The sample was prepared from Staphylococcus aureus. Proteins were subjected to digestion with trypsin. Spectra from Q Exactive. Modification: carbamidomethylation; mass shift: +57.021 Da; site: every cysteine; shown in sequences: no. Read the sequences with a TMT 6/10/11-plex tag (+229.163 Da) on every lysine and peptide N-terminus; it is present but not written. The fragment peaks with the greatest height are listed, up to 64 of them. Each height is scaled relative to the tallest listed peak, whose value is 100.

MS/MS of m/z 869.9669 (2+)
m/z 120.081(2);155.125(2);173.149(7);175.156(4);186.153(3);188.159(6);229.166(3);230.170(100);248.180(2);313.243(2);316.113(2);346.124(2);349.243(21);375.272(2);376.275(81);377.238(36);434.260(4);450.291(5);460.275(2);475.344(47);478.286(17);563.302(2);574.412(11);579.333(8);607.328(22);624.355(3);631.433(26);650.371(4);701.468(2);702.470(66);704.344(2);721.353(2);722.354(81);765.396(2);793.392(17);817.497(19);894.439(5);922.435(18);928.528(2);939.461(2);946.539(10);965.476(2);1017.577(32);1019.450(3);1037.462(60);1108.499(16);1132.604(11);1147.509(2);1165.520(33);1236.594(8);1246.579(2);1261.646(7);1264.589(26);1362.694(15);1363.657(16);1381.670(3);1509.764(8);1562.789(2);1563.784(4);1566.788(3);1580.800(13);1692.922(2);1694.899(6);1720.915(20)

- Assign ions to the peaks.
  376.28 -> y1; 475.34 -> y2; 574.41 -> y3; 631.43 -> y4; 702.47 -> y5; 817.50 -> y6; 946.54 -> y7; 1017.58 -> y8; 1132.60 -> y9; 1261.65 -> y10; 1362.69 -> y11; 377.24 -> b1; 478.29 -> b2; 607.33 -> b3; 722.35 -> b4; 793.39 -> b5; 922.44 -> b6; 1037.46 -> b7; 1108.50 -> b8; 1165.52 -> b9; 1264.59 -> b10; 1363.66 -> b11; 928.53 -> y7-18; 460.28 -> b2-18; 704.34 -> b4-18; 1019.45 -> b7-18; 1147.51 -> b9-18; 1246.58 -> b10-18; 349.24 -> a1; 450.29 -> a2; 579.33 -> a3; 765.40 -> a5; 894.44 -> a6; 1236.59 -> a10; 316.11 -> internal EDA; 346.12 -> internal TED; 120.08 -> Imm-F; 230.17 -> whole tag

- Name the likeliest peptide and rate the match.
  FTEDAEDAGVVK 99%

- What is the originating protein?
  Aminoacyltransferase FemA (femA, P0A0A5), residues 370 to 381; it is shared, with other genes numbering 3.

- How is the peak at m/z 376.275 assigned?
  m/z 376.275 is due to y1, that is, the last residue (K), charge 1+.

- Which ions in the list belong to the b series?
  b1, b2, b3, b4, b5, b6, b7, b8, b9, b10 and b11.

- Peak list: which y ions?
  y1, y2, y3, y4, y5, y6, y7, y8, y9, y10 and y11.